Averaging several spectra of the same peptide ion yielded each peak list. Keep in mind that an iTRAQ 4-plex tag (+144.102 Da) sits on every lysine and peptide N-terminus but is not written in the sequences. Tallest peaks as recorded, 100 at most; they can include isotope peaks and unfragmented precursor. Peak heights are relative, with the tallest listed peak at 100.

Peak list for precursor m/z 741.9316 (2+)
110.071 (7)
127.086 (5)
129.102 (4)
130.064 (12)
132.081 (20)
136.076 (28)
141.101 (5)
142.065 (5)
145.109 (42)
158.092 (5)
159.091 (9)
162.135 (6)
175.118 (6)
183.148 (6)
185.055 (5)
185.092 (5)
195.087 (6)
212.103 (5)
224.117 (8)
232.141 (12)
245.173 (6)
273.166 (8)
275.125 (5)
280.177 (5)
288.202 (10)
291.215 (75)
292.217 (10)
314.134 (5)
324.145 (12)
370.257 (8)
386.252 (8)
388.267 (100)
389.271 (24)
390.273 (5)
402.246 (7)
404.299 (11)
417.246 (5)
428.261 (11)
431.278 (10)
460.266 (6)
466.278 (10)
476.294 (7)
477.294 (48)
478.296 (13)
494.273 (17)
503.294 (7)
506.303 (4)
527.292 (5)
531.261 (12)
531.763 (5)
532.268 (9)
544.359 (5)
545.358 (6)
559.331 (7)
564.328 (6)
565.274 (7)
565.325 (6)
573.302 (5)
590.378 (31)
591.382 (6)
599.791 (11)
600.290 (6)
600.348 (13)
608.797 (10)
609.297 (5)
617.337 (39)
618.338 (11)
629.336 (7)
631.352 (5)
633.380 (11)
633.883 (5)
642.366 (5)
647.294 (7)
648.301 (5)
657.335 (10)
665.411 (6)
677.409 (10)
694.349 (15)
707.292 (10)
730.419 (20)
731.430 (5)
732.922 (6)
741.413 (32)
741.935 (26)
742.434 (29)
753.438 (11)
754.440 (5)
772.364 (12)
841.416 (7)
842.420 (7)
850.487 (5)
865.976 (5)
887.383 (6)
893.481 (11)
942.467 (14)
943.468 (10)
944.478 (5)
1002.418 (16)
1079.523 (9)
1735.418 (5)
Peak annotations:
136.076 Imm-Y
145.109 tag ion
159.091 Imm-W
232.141 b1
291.215 y1
292.217 y1 isotope
428.261 b3-H2O
460.266 y2-NH3
477.294 y2
478.296 y2 isotope
503.294 b4
590.378 y3
591.382 y3 isotope
617.337 b5
618.338 b5 isotope
730.419 b6
731.430 b6 isotope
732.922 p-H2O^2+
741.935 p^2+
742.434 p^2+ isotope
753.438 y4
754.440 y4 isotope
893.481 b7
Best candidate: SITGNIYLWK, high, 99%
Formula: C65[13C]6H111N15[15N]2O17; Theoretical neutral mass: 1481.8486 Da; Matched intensity: 39%; Bonds covered: 7 of 9; Order not fixed by the main ion series: I2-G4

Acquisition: The sample comes from Plasmodium falciparum. Fragment ions were generated by HCD.